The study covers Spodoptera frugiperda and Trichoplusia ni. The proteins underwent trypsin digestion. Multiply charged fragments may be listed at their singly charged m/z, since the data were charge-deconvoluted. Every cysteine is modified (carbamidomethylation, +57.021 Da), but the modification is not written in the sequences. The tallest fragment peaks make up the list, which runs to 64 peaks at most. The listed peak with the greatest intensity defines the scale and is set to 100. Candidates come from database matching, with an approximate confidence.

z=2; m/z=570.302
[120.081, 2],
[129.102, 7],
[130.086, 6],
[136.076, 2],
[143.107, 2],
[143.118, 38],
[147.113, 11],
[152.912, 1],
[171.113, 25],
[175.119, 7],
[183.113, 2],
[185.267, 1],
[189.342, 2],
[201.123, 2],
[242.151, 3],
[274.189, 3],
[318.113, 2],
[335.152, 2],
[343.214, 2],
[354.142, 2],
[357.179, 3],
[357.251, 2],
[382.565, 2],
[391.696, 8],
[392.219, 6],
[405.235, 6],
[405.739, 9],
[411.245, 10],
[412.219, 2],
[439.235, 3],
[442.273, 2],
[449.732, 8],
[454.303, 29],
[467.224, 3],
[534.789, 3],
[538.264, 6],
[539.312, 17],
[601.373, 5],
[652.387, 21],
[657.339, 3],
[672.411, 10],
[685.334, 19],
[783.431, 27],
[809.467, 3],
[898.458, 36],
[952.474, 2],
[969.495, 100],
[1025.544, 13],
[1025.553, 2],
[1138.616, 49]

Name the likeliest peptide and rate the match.
AVADMLQHVR (confident, 99%)

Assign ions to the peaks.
{"143.118": "a2", "171.113": "b2", "175.119": "y1", "242.151": "b3", "274.189": "y2", "318.113": "internal-ADM", "357.179": "b4", "392.219": "y6²⁺", "411.245": "y3", "449.732": "y7²⁺", "534.789": "y9²⁺", "539.312": "y4", "652.387": "y5", "783.431": "y6", "898.458": "y7", "952.474": "y8-NH3", "969.495": "y8"}

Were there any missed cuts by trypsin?
None.

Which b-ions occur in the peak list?
b2, b3 and b4.

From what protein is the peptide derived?
Uncharacterized protein LOC113497382 (LOC113497382, A0A7E5VWK0, Trichoplusia ni), residues 504 to 513.